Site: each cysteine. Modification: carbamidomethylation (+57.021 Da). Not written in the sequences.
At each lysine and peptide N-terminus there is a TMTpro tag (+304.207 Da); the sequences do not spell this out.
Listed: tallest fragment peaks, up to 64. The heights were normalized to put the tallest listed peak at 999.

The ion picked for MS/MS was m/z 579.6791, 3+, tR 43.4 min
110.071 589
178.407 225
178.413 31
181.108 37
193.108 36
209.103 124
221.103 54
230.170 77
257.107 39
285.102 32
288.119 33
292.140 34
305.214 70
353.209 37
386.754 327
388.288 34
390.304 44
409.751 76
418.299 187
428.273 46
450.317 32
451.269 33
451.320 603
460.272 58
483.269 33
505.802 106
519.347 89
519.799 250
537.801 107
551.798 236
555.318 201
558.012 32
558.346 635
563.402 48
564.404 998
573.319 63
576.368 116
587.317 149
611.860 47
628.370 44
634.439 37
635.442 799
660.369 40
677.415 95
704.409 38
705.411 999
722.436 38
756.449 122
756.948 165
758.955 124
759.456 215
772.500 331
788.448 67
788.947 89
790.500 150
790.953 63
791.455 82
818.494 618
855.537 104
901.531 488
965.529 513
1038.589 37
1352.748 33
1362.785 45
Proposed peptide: ITGEIM[Oxidation]HALK
Match confidence: 99%
Precursor error: +0.2 ppm
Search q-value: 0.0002
Protein: PDZ and LIM domain protein 7 (PDLIM7, Q9NR12)
Residues: 348-357
Neutral mass: 1736.015 Da
Stretches of unproven order: none
Peak assignments:
* 705.411 = b4
* 564.404 = y2
* 635.442 = y3
* 558.346 = prec-CH4SO^3+
* 818.494 = b5
* 451.320 = y1
* 110.071 = immonium H
* 965.529 = b6
* 901.531 = b6-CH4SO
* 772.500 = y4
* 386.754 = y4^2+
* 551.798 = b7^2+
* 418.299 = b1
* 790.500 = a5
* 587.317 = b8^2+
* 209.103 = internal HA
* 576.368 = b3
* 855.537 = y5-CH4SO
* 677.415 = a4
* 519.347 = b2
* 305.214 = cleaved tag
* 460.272 = y5^2+
* 428.273 = y5-CH4SO^2+
* 390.304 = a1
* 628.370 = y9-CH4SO^2+
* 660.369 = y9^2+
* 257.107 = internal M[Oxidation]H-CO
* 1038.589 = b7-CH4SO
* 181.108 = internal HA-CO
* 288.119 = internal TGE
* 285.102 = internal M[Oxidation]H

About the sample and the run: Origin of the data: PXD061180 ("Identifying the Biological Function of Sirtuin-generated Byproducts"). Sampled organism(s): Homo sapiens. Digestion of the proteins employed trypsin. Spectra from Orbitrap Fusion Lumos, fragmentation method HCD.